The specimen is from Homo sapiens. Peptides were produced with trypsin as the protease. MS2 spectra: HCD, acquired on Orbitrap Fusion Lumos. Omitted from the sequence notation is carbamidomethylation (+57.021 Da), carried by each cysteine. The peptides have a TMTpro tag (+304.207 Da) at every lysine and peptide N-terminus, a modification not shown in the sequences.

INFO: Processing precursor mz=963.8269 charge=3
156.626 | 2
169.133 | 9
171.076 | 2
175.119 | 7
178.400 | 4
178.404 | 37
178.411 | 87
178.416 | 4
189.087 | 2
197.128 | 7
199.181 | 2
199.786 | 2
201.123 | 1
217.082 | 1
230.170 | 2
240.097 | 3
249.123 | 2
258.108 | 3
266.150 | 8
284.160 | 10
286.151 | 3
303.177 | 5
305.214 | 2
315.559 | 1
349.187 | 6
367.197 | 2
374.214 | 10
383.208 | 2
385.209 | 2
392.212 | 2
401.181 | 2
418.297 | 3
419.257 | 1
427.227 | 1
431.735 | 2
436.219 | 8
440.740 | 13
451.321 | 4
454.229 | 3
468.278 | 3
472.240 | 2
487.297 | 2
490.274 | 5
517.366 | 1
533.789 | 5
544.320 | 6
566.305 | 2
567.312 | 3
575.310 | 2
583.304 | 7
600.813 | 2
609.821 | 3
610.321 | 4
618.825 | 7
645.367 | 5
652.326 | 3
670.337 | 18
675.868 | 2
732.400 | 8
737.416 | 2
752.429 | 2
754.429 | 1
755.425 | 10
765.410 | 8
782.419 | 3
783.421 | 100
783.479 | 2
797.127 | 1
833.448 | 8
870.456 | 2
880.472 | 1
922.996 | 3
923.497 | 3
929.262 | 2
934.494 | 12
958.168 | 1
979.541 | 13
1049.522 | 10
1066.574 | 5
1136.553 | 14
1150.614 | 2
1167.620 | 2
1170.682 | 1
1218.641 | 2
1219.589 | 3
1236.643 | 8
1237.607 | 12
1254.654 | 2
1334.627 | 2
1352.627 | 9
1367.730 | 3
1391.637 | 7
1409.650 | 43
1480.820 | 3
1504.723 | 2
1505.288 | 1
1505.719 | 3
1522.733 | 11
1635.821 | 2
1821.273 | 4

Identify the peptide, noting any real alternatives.
1. YDSIPVSTSLLGDTSDTTSTGLAQR, 0.99

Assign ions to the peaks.
int. PV-CO 169.133; int. ST-H2O 171.076; y1 175.119; int. ST 189.087; int. PV 197.128; int. SI 201.123; int. DT 217.082; int. PVS-H2O 266.150; int. PVS 284.160; y2-NH3 286.151; y2 303.177; intact tag 305.214; y3 374.214; int. PVST 385.209; b1 468.278; int. PVSTS 472.240; y4 487.297; y5 544.320; b2 583.304; y6 645.367; b3-H2O 652.326; b3 670.337; y7 732.400; a4 755.425; b4-H2O 765.410; b4 783.421; y8 833.448; b5 880.472; y9 934.494; b6 979.541; y10 1049.522; b7 1066.574; y11 1136.553; b8 1167.620; y12-H2O 1219.589; b9-H2O 1236.643; y12 1237.607; b9 1254.654; y13-H2O 1334.627; y13 1352.627; b10 1367.730; y14-H2O 1391.637; y14 1409.650; b11 1480.820; y15-H2O 1504.723; y15-NH3 1505.719; y15 1522.733; y16 1635.821

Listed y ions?
y1, y2, y3, y4, y5, y6, y7, y8, y9, y10, y11, y12, y13, y14, y15 and y16.